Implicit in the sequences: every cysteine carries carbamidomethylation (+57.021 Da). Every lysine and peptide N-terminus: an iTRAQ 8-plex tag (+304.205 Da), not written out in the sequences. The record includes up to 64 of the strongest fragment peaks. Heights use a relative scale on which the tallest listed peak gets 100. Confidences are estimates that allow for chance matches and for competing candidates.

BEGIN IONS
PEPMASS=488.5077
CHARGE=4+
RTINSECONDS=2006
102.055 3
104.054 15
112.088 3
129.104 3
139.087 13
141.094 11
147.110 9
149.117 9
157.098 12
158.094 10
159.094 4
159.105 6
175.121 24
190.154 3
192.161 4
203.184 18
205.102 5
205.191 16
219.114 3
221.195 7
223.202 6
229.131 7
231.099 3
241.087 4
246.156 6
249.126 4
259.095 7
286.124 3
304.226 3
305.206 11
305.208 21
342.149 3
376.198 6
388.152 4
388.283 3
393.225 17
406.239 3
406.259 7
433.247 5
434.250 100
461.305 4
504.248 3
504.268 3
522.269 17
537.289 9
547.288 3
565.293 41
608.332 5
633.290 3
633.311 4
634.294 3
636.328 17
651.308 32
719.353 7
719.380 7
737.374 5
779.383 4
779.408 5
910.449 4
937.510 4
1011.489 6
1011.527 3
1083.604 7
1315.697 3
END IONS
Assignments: imm E (102.055) | imm M (104.054) | imm R-NH3 (112.088) | y1-NH3 (158.094) | y1 (175.121) | internal FA (219.114) | y2-NH3 (229.131) | y2 (246.156) | y3-NH3 (376.198) | y3 (393.225) | a1 (406.259) | b1 (434.250) | y4-H2O (504.248) | y4 (522.269) | b2-H2O (547.288) | b2 (565.293) | a3 (608.332) | y5-H2O (633.290) | y5-NH3 (634.294) | b3 (636.328) | y5 (651.308) | b4-H2O (719.380) | b4 (737.374) | y6 (1083.604) | y8 (1315.697)
Peptide matches:
1. EMATMKEEFAR [99%]
Mods: only the fixed ones; Elemental formula: C70[13C]14H139N21[15N]2O25S2; Precursor error: -7.5 ppm; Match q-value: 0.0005; Stretches of unproven order: none

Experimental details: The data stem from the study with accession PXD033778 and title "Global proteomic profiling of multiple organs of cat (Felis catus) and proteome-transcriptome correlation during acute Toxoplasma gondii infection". Sample from Felis catus. The sample: time: 7 days post-infection. Protein digestion was performed with trypsin. Note that the instrument was TripleTOF 5600.